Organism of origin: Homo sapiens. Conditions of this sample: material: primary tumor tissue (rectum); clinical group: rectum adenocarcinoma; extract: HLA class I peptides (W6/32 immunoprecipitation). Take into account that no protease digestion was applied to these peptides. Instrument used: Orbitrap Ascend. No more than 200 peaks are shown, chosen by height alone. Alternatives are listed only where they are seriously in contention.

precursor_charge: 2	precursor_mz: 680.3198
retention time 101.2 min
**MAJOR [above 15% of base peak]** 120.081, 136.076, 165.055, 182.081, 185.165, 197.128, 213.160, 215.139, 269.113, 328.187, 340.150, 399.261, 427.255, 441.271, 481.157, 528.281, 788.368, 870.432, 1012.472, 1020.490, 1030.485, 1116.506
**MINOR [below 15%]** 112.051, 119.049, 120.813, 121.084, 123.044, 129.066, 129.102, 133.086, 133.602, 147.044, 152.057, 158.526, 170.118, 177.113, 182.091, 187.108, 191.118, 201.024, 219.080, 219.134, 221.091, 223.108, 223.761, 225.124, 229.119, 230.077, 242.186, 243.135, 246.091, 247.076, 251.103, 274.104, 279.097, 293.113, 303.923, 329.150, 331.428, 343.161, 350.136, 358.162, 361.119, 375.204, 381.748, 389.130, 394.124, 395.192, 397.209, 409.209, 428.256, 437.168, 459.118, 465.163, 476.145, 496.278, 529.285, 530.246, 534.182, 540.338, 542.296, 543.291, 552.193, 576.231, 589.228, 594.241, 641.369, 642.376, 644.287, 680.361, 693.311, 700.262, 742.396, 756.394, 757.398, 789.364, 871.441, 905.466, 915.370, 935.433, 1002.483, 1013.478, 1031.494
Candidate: VLDVLSDYDASY (near certain)
Modified residues: none | Theoretical neutral mass: 1358.6242 Da | Error: +0.6 ppm | Precursor neutral mass: 1358.625 Da | Order not shown by the fragments: V1-L2, S6-D7
Assignments: 182.081 -> y1 | 269.113 -> y2 | 340.150 -> y3 | 213.160 -> b2 | 328.187 -> b3 | 427.255 -> b4 | 540.338 -> b5 | 742.396 -> b7 | 905.466 -> b8 | 1020.490 -> b9 | 251.103 -> y2-H2O | 437.168 -> y4-H2O | 915.370 -> y8-H2O | 1002.483 -> b9-H2O | 185.165 -> a2 | 399.261 -> a4 | 274.104 -> int DAS | 350.136 -> int YDA | 394.124 -> int DYD | 441.271 -> int LDVL | 465.163 -> int DYDA | 481.157 -> int SDYD | 136.076 -> Imm-Y | 428.256 -> b4 13C
Looks chimeric with: EIDMNDIKAFY, 2+, precursor 679.82. Ions: 243.135 -> b2 | 329.150 -> y2 | 358.162 -> b3 | 528.281 -> y4 | 641.369 -> y5 | 756.394 -> y6 | 870.432 -> y7 | 1030.485 -> b9 | 1116.506 -> y9